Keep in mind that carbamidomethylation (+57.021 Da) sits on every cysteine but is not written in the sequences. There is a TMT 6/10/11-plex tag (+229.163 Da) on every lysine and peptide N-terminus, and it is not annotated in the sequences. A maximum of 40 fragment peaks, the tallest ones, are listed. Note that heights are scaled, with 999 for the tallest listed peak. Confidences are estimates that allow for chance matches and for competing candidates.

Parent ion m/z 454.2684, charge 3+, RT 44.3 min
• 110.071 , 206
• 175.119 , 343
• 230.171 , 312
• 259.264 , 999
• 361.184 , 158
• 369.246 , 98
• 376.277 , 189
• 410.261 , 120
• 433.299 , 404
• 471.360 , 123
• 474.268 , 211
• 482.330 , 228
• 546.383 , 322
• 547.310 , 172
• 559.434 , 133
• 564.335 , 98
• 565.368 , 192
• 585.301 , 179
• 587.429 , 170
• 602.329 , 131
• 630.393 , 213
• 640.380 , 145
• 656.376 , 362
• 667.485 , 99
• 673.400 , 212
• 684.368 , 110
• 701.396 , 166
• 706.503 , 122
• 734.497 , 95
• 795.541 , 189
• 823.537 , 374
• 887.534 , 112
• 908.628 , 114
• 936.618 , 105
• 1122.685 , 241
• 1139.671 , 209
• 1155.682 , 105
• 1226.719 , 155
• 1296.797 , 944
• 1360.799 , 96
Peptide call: RLM(ox)LQIADR
Estimated probability: 99%
Chemical formula: C55[13C]4H106N17[15N]O16S
Calculated monoisotopic mass: 1359.7859 Da
Precursor error: -1.9 ppm
Share of listed intensity explained: 29%
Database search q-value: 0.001
Taxon: Bacillus subtilis
Stretches of unproven order: R1-L4, A7-D8
Ions assigned:
  175.119 y1
  230.171 whole tag
  361.184 y3
  471.360 a2
  474.268 y4
  482.330 b2-NH3
  585.301 y5-NH3
  602.329 y5
  823.537 b5-CH4SO
  887.534 b5
  936.618 b6-CH4SO
  1122.685 b8-CH4SO
  1360.799 precursor

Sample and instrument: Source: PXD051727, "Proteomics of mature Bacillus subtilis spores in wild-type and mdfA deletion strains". The sample under study is from Bacillus subtilis PY79. Sample conditions: strain: PY79; material: mature spores; extract: high pH reversed-phase peptide fraction; fraction: 6. Cleaved with trypsin. Instrument: Orbitrap Fusion.